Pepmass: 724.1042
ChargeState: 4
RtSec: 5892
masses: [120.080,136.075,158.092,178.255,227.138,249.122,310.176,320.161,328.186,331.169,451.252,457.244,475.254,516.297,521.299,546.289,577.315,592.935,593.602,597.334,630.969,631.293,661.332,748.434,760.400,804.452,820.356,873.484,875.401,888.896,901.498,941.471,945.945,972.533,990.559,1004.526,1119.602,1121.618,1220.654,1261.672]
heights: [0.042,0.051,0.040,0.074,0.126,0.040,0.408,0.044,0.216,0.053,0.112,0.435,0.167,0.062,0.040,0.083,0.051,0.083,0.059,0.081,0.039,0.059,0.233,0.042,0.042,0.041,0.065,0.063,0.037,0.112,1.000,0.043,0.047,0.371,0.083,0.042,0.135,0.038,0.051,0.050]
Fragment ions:
ion	m/z
y5	661.332
y5++	331.169
y6 +V	760.400
y7 +L	873.484
y8 +M	1004.526
b14++	888.896
b14+++	592.935
y1-NH3	158.092
y5-CH4SO	597.334
immonium Y	136.075
Plausible peptides:
- TMNHNDLIWVHDYHLMLVPEM[+15.9949]LR - fairly high
Formula: C129H197N35O35S3
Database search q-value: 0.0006
Measured neutral mass: 2892.388 Da
Residues the ladder does not order: T1-H14, P19-R23

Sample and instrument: Conditions of this sample: organism: Saccharomyces cerevisiae. Cleaved with trypsin. Dissociation method: HCD.